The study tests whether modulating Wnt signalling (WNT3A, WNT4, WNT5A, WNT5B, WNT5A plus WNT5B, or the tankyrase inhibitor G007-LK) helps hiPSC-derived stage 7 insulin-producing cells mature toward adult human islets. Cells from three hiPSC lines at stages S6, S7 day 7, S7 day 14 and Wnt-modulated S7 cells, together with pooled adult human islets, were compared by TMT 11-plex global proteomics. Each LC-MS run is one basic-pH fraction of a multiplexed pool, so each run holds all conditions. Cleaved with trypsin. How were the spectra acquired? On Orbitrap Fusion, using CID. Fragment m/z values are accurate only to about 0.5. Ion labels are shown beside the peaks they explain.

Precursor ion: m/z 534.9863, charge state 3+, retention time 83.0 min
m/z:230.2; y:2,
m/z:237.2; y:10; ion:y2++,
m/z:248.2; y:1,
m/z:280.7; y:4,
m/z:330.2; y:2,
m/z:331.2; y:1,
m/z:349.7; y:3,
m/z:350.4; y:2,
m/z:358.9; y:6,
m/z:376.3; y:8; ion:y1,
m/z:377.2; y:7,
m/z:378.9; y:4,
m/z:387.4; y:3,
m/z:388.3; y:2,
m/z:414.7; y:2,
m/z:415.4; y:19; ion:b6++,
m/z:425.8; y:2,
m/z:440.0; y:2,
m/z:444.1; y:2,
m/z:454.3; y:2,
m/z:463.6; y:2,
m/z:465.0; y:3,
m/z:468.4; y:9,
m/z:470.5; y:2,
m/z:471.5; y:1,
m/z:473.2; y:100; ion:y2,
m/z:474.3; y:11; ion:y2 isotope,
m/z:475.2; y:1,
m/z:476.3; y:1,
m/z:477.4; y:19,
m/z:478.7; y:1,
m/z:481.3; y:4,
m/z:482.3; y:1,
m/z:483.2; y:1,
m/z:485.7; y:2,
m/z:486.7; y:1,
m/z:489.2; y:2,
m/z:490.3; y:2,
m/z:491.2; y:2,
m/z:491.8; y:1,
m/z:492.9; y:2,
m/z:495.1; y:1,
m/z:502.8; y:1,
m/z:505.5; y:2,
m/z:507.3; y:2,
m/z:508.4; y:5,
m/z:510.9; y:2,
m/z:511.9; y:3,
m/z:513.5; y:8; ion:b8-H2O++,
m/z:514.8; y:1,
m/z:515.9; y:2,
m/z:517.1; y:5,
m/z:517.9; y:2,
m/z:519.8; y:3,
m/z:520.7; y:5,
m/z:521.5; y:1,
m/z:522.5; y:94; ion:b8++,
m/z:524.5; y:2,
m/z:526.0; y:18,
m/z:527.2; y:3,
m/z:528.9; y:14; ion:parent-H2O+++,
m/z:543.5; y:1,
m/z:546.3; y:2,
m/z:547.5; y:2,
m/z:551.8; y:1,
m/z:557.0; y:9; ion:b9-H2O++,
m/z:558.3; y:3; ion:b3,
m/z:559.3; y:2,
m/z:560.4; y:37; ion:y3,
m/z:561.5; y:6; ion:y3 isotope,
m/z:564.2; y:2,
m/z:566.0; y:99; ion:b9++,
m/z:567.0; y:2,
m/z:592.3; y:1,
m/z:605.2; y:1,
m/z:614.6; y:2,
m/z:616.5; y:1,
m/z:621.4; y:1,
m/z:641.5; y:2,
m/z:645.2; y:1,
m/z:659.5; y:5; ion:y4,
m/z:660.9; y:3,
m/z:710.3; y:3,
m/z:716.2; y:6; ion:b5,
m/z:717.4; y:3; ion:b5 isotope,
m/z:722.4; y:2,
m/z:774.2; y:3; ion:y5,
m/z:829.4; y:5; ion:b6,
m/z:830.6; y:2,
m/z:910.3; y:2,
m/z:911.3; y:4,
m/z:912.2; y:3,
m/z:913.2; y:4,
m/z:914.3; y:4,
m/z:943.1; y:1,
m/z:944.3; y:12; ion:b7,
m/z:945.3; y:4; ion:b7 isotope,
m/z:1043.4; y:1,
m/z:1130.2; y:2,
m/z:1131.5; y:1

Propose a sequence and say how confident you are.
(+229.16)-SLQSALDVSPK(+229.16) [99%]

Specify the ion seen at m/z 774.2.
The signal at m/z 774.2 is annotated y5: the last 5 residues (DVSPK), charge 1+.